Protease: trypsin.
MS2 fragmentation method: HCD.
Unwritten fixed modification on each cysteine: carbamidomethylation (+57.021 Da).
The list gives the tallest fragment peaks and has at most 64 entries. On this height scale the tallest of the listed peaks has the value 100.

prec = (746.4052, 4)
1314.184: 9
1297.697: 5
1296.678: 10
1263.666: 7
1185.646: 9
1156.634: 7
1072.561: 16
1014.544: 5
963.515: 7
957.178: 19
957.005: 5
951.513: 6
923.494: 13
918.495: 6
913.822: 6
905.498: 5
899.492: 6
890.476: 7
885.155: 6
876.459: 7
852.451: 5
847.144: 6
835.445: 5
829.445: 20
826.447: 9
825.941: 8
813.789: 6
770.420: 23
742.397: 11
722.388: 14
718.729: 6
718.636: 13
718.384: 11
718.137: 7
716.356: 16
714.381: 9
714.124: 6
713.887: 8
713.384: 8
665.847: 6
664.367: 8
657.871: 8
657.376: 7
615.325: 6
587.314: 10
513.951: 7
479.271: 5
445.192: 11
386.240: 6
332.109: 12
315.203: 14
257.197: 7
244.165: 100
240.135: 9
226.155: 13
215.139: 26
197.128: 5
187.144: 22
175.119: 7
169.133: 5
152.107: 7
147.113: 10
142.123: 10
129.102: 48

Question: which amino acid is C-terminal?
Lysine, symbol K.

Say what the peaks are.
129.102  y1-H2O
147.113  y1
187.144  a2
197.128  b2-H2O
215.139  b2
226.155  y2-H2O
240.135  AAP internal
244.165  y2
257.197  KK internal
315.203  y3
332.109  TDD internal
386.240  y4
445.192  b4
479.271  y9++
513.951  y14+++
587.314  y6
657.376  y12++
657.871  b11++
713.384  b12-H2O++
713.887  b12-H2O++ isotope
716.356  y7
718.137  y25++++
718.384  y25++++ isotope
718.636  y25++++ 2nd isotope
718.729  b18+++
722.388  b12++
770.420  y14++
813.789  y21+++
825.941  y15-H2O++
826.447  y15-H2O++ isotope
829.445  y8
835.445  b14++
885.155  y23+++
890.476  b15-H2O++
899.492  b15++
913.822  b24+++
923.494  y24+++
957.178  y25+++
963.515  y17++
1072.561  y10
1185.646  y11
1297.697  b11-NH3

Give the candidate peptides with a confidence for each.
  LTDDVKKEKEKEPEKLDKLENSAAPK	99%